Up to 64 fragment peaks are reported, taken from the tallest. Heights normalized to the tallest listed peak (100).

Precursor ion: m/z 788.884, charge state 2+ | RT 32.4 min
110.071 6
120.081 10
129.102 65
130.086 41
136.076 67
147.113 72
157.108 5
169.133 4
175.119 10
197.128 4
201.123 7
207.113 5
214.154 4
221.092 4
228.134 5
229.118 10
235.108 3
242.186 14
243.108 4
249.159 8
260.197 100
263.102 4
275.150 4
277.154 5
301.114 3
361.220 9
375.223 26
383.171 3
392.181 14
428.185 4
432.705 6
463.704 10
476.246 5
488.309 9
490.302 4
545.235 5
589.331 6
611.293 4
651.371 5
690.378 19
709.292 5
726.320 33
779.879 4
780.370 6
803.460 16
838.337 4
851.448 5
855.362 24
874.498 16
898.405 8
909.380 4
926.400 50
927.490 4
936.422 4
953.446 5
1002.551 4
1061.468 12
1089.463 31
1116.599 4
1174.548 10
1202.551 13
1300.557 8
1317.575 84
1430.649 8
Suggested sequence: RYGSFDEAYLDLK
Estimated confidence: 0.99
PTMs: none
Molecular formula: C72H105N17O23
Calculated mass: 1575.7569 Da
Matched intensity: 84%
Backbone bonds with an ion: 8 of 12
Protein: Arginine/ornithine periplasmic binding protein-dependent transporter (aotJ, B6EH61)
Position in protein: 159-171
Organism: Aliivibrio salmonicida
Neutral mass: 1575.753 Da
Order not shown by the fragments: R1-F5
Ion assignments:
immonium F	120.081
y(1)-H2O	129.102
y(1)-NH3	130.086
immonium Y	136.076
y(1)	147.113
internal LD-CO	201.123
internal SF-CO	207.113
internal YG	221.092
internal LD	229.118
internal SF	235.108
y(2)-H2O	242.186
internal YL-CO	249.159
y(2)	260.197
internal FD	263.102
internal YL	277.154
y(3)	375.223
internal YLD	392.181
b(7)(2+)	428.185
b(8)(2+)	463.704
y(4)	488.309
b(9)(2+)	545.235
b(5)	611.293
y(5)	651.371
b(6)-NH3	709.292
b(6)	726.320
parent-H2O(2+)	779.879
parent-NH3(2+)	780.370
b(7)-NH3	838.337
y(7)	851.448
b(7)	855.362
a(8)	898.405
b(8)-NH3	909.380
b(8)	926.400
a(9)	1061.468
b(9)	1089.463
a(10)	1174.548
b(10)	1202.551
b(11)-NH3	1300.557
b(11)	1317.575
b(12)	1430.649

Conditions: The sample derives from Aliivibrio salmonicida LFI1238. The sample: strain: LFI1238; medium: minimal medium with 1% beta-chitin as sole carbon source; time: mid-exponential phase. Cleavage enzyme: trypsin. Acquisition details: instrument Q Exactive, fragmentation HCD.